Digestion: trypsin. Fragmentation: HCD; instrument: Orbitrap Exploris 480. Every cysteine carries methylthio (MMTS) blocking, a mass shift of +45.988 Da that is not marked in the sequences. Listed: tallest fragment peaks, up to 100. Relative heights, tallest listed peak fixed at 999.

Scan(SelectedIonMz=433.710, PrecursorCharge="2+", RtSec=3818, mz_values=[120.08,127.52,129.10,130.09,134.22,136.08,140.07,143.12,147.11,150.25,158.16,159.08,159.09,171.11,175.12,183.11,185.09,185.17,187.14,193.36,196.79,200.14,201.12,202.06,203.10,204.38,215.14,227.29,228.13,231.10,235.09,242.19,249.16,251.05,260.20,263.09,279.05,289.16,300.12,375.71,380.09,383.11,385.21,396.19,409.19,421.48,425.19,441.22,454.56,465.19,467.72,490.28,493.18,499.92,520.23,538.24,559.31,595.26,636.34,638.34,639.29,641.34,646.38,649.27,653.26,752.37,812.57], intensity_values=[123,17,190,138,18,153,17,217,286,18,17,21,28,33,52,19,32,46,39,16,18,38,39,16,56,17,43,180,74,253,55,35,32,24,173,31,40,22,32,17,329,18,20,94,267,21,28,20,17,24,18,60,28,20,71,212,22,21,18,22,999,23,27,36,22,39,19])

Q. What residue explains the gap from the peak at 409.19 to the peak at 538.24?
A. Peak-to-peak difference 129.05; matches glutamate (E), residue mass 129.04.

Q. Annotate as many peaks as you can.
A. 147.11 is y1 +K, 260.20 is y2 +L, 409.19 is y3 +C, 538.24 is y4 +E, 639.29 is y5 +T, 752.37 is y6 +I, 228.13 is b3 +GGI, 129.10 is y1-H2O, 130.09 is y1-NH3, 242.19 is y2-H2O, 520.23 is y4-H2O, 396.19 is y7-H2O^2, 200.14 is a3, 143.12 is int(GI-CO), 171.11 is int(GI), 187.14 is int(IT-CO), 203.10 is int(TE-CO), 215.14 is int(IT), 231.10 is int(TE), 235.09 is int(CL-CO), 251.05 is int(EC-CO), 263.09 is int(CL), 279.05 is int(EC), 380.09 is int(TEC), 493.18 is int(ITEC)

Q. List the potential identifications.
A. GGITECLK (confidence 99%)

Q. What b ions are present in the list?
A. b3.

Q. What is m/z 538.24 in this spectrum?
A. m/z 538.24 corresponds to y4, i.e. the last 4 residues (ECLK), charge 1+.

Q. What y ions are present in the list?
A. y1, y2, y3, y4, y5 and y6.